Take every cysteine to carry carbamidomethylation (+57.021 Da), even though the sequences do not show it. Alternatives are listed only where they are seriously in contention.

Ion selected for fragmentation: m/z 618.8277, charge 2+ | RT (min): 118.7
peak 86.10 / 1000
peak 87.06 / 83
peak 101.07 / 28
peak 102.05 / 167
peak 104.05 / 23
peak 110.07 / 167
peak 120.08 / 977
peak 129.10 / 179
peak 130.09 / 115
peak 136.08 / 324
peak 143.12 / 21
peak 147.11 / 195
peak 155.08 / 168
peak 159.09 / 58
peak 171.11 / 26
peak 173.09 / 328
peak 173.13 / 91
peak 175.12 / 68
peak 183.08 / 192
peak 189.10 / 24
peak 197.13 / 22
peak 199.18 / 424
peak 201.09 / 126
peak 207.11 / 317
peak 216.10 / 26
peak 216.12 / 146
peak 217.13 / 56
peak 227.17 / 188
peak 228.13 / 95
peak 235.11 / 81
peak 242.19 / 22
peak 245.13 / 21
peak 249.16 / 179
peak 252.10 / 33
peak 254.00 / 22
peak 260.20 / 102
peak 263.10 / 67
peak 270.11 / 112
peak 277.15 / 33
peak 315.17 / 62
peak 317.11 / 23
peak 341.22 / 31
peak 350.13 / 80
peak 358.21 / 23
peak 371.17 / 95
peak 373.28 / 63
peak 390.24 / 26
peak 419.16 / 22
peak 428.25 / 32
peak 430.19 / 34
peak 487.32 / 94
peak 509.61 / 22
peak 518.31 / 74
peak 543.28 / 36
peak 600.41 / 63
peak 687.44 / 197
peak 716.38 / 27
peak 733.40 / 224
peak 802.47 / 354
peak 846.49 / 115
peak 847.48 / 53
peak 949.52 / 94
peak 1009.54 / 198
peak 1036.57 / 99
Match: EASFDSLNLLK, 50%; or EASFDSLNILK, 50%
Leucine and isoleucine cannot be told apart here.
Fragment ions for the leading candidate: Imm-L/I (86.10) | Imm-N (87.06) | a1 (102.05) | Imm-F (120.08) | y1-H2O (129.10) | y1-NH3 (130.09) | y1 (147.11) | a2 (173.09) | b2-H2O (183.08) | internal LL-CO (199.18) | b2 (201.09) | internal SF-CO (207.11) | internal LL (227.17) | internal LN (228.13) | internal SF (235.11) | y2-H2O (242.19) | y2 (260.20) | internal FD (263.10) | b3-H2O (270.11) | internal SLN (315.17) | internal LNL (341.22) | internal SFD (350.13) | y3 (373.28) | internal SLNL (428.25) | internal DSLN (430.19) | y4 (487.32) | y5 (600.41) | y6 (687.44) | y7 (802.47) | y9 (1036.57)

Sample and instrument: Recorded for this sample: organism: Helicobacter pylori. For digestion, trypsin was used.